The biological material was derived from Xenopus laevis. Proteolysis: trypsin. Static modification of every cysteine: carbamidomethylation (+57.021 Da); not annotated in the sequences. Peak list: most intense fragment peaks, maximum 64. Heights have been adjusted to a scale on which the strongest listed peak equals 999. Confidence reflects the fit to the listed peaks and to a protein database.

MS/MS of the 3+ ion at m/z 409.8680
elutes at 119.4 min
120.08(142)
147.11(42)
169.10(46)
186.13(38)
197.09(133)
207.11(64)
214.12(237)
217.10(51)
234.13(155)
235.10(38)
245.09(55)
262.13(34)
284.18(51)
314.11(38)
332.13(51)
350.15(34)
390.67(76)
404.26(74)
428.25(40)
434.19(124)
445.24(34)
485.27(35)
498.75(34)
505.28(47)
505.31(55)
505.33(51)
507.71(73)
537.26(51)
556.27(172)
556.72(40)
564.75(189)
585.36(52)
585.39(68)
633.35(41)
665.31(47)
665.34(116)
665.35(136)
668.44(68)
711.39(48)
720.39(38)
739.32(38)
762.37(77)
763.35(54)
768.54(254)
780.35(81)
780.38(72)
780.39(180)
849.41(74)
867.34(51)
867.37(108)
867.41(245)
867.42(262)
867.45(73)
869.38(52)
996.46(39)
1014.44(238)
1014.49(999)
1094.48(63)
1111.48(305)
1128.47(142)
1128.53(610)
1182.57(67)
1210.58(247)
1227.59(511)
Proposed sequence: VNFSDCTTRK - 0.99
Monoisotopic mass: 1226.5714 Da | Mass error: +8.8 ppm | Share of listed intensity explained: 55% | Backbone bonds with an ion: 8 of 9 | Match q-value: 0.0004 | Precursor neutral mass: 1226.582 Da
Interpreted peaks: y_1 147.11 | y_3 404.26 | y_4 505.31 | y_5 665.34 | y_6 780.38 | y_6 2+ 390.67 | y_7 867.41 | y_7 2+ 434.19 | y_8 1014.49 | y_9 1128.53 | y_9 2+ 564.75 | b_2 214.12 | y_6-H2O 762.37 | y_6-NH3 763.35 | y_7-H2O 849.41 | y_8-H2O 996.46 | y_8-H2O 2+ 498.75 | y_9-NH3 1111.48 | b_2-NH3 197.09 | a_2 186.13 | prec 1227.59 | imm F 120.08